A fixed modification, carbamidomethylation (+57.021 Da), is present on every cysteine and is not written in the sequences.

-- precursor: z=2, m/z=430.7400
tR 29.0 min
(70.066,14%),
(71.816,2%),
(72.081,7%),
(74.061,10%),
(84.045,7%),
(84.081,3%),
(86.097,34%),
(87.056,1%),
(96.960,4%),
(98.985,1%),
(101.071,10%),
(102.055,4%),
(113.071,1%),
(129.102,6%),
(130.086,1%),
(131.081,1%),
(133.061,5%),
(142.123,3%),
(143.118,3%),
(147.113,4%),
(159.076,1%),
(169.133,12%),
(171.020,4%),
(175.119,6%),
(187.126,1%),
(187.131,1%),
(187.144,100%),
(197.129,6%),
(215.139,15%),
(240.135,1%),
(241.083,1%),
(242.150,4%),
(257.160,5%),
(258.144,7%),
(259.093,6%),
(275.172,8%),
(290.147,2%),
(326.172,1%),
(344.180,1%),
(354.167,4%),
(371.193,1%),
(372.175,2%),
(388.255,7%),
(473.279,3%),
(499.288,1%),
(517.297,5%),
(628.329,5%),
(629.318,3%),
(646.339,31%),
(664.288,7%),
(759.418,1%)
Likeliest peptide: TIEELQK
Posterior probability: 0.90
Modified residues: none
Matched intensity: 78%
Bond coverage: 6 of 6
Peak labels:
187.144 → a2
86.097 → immonium L/I
646.339 → y5
215.139 → b2
74.061 → a1
101.071 → immonium Q
275.172 → y2
84.045 → immonium E-H2O
388.255 → y3
258.144 → y2-NH3
129.102 → y1-H2O
197.129 → b2-H2O
259.093 → internal EE
628.329 → y5-H2O
517.297 → y4
257.160 → y2-H2O
242.150 → internal LQ
102.055 → immonium E
354.167 → internal IEE-H2O
147.113 → y1
84.081 → immonium K-NH3
629.318 → y5-NH3
372.175 → internal IEE
759.418 → y6
130.086 → y1-NH3
344.180 → b3
326.172 → b3-H2O
499.288 → y4-H2O
371.193 → internal ELQ
241.083 → internal EE-H2O

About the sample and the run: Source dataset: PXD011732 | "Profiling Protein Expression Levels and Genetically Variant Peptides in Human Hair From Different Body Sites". Taxonomy: Homo sapiens. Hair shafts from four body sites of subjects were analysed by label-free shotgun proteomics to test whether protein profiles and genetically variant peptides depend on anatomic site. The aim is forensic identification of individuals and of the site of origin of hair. Proteins were subjected to digestion with trypsin. The measurements used Q Exactive as the mass spectrometer and HCD for fragmentation.